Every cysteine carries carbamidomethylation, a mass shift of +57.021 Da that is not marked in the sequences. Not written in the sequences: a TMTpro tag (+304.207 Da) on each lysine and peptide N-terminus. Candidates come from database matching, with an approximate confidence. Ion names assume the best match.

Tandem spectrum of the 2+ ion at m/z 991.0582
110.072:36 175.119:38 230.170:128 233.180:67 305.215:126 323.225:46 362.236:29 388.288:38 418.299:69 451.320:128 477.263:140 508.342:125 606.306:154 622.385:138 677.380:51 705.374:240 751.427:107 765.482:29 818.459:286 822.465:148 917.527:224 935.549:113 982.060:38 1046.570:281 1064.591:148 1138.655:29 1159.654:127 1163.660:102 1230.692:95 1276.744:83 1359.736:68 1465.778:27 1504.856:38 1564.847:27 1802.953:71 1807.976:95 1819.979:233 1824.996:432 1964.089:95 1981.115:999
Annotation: whole tag at 305.215; b1 at 362.236; y1 at 451.320; b2 at 477.263; y2 at 508.342; b3 at 606.306; y3 at 622.385; a4 at 677.380; b4 at 705.374; y4 at 751.427; b5 at 818.459; y5 at 822.465; b6 at 917.527; y6 at 935.549; precursor-H2O++ at 982.060; b7 at 1046.570; y7 at 1064.591; b8 at 1159.654; y8 at 1163.660; b9 at 1230.692; y9 at 1276.744; b10 at 1359.736; y11 at 1504.856; precursor at 1981.115
Interpretation: GDEVLVELAENGK
Confidence in the match: confident
Mods: only the fixed ones
Mass error: -0.3 ppm
Bonds covered: 12 of 12
Observed mass: 1980.102 Da
Residues the ladder does not order: none

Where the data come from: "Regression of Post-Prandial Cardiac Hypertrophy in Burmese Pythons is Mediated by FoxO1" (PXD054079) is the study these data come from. Sample origin: Python bivittatus. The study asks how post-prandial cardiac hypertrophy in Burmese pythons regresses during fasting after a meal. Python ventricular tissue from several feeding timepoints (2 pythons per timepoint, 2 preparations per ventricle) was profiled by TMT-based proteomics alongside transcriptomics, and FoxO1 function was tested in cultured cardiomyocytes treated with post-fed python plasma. Experimental condition: material: heart ventricle tissue; mixed: pooled feeding timepoints (TMT multiplex). Peptides were produced with trypsin as the protease. The measurements were made on Q Exactive HF-X. Fragments with a clear isotope pattern were recalculated as singly charged ions.